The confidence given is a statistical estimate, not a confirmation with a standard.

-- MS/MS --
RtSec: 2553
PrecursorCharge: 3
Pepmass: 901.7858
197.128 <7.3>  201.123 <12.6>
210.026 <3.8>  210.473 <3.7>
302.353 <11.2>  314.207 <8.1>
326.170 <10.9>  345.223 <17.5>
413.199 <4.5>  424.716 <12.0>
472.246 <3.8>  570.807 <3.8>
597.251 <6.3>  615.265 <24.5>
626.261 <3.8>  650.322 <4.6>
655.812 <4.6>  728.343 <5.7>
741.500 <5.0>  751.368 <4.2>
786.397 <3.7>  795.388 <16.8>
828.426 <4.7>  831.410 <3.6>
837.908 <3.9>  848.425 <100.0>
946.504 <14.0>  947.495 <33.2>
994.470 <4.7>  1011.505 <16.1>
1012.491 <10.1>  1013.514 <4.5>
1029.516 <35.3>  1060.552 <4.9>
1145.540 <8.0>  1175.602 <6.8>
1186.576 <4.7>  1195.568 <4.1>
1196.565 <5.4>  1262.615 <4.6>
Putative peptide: TKVENGEGTIPVESSDIVPTW[+3.9949]DGIR (40%) or anything else (60%)
Fragment matches: 197.128 (int PV), 326.170 (int PVE), 345.223 (y3), 413.199 (int PVES), 424.716 (y7^2+), 650.322 (y5), 751.368 (y6), 837.908 (y15^2+), 848.425 (y7), 947.495 (y8), 1011.505 (b10-H2O), 1012.491 (b10-NH3), 1029.516 (b10), 1175.602 (y10), 1262.615 (y11)

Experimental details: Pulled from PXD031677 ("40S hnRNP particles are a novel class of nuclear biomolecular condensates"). The sample was sourced from Homo sapiens. Enzyme: trypsin.